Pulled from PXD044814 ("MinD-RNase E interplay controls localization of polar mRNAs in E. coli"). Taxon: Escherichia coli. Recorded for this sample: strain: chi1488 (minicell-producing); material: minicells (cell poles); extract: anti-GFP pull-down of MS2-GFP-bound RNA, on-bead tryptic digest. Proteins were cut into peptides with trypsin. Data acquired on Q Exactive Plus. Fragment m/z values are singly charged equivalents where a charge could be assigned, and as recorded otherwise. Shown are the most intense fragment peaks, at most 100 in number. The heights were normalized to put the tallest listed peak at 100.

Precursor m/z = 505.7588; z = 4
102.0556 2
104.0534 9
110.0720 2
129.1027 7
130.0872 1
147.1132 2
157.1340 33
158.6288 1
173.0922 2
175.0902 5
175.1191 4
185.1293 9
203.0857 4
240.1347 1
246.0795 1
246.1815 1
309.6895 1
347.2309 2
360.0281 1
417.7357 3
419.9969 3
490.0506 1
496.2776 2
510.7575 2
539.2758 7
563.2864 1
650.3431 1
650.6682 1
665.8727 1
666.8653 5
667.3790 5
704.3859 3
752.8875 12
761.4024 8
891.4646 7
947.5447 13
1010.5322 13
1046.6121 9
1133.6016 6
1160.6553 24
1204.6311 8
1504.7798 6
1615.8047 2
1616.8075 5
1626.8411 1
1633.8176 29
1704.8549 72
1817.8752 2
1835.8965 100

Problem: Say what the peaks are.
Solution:
- y1+, 175.1191
- y5++, 309.6895
- y8+, 891.4646
- y9++, 510.7575
- y10+, 1133.6016
- y11+, 1204.6311
- y12++, 666.8653
- y14+, 1504.7798
- y14++, 752.8875
- y15+, 1633.8176
- y16+, 1704.8549
- y17+, 1835.8965
- b2+, 185.1293
- y15-H2O+, 1615.8047
- y15-NH3+, 1616.8075
- y17-H2O+, 1817.8752
- a2+, 157.1340
- internal MA-CO, 175.0902
- internal MA, 203.0857
- imm(E), 102.0556
- imm(M), 104.0534

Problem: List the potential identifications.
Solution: ALMAEGDKAIEGTDRSSLR (99%)

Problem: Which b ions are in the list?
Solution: b2.

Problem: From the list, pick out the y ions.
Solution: y1, y5, y8, y9, y10, y11, y12, y14, y15, y16 and y17.

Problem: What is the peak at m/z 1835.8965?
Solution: That's y17+ at m/z 1835.8965, in other words the last 17 residues (MAEGDKAIEGTDRSSLR), charge 1+.